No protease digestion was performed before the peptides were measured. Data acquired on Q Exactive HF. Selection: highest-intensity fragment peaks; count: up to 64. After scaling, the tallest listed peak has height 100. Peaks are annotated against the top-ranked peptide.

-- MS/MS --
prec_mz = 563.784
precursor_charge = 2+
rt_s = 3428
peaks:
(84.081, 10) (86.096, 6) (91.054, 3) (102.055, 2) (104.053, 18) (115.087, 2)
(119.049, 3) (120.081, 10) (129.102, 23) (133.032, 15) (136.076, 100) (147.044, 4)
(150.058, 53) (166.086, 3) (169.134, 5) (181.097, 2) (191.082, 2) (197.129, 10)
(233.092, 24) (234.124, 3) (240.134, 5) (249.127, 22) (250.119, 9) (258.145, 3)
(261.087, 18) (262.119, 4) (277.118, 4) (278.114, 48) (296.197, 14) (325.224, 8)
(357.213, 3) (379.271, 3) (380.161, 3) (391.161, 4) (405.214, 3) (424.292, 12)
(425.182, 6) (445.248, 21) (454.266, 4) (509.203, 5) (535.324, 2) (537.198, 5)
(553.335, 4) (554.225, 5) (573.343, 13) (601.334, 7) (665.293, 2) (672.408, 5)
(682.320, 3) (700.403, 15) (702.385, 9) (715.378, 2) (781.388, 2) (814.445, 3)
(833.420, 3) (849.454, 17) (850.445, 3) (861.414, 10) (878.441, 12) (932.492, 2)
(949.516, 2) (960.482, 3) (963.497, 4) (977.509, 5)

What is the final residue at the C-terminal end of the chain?
M (methionine).

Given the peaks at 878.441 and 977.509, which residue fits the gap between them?
The step is 99.068; valine (V) has residue mass 99.068 and matches it.

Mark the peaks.
| m/z | ion |
|---|---|
| 150.058 | y1 +M |
| 249.127 | y2 +V |
| 445.248 | y4 +PV |
| 573.343 | y5 +K |
| 702.385 | y6 +E |
| 849.454 | y7 +F |
| 963.497 | y8 +N |
| 278.114 | b2 +YN |
| 425.182 | b3 +F |
| 554.225 | b4 +E |
| 682.320 | b5 +K |
| 878.441 | b7 +PV |
| 977.509 | b8 +V |
| 261.087 | b2-NH3 |
| 537.198 | b4-NH3 |
| 665.293 | b5-NH3 |
| 861.414 | b7-NH3 |
| 960.482 | b8-NH3 |
| 250.119 | a2 |
| 850.445 | a7 |
| 949.516 | a8 |
| 169.134 | internal PV-CO |
| 197.129 | internal PV |
| 234.124 | internal NF-CO |
| 240.134 | internal EK-H2O |
| 258.145 | internal EK |
| 262.119 | internal NF |
| 277.118 | internal FE |
| 296.197 | internal PVV |
| 325.224 | internal KPV |
| 391.161 | internal NFE |
| 405.214 | internal FEK |
| 424.292 | internal KPVV |
| 454.266 | internal EKPV |
| 84.081 | imm. K-NH3 |
| 102.055 | imm. E |
| 104.053 | imm. M |
| 120.081 | imm. F |
| 136.076 | imm. Y |

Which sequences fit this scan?
YNFEKPVVM
Estimated confidence: 99%

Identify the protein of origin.
Origin recognition complex subunit 4 (ORC4, O43929, Homo sapiens), residues 365 to 373.

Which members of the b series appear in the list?
b2, b3, b4, b5, b7 and b8.

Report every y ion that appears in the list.
y1, y2, y4, y5, y6, y7 and y8.

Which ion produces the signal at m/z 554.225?
It is b4 at m/z 554.225: the first 4 residues (YNFE), charge 1+.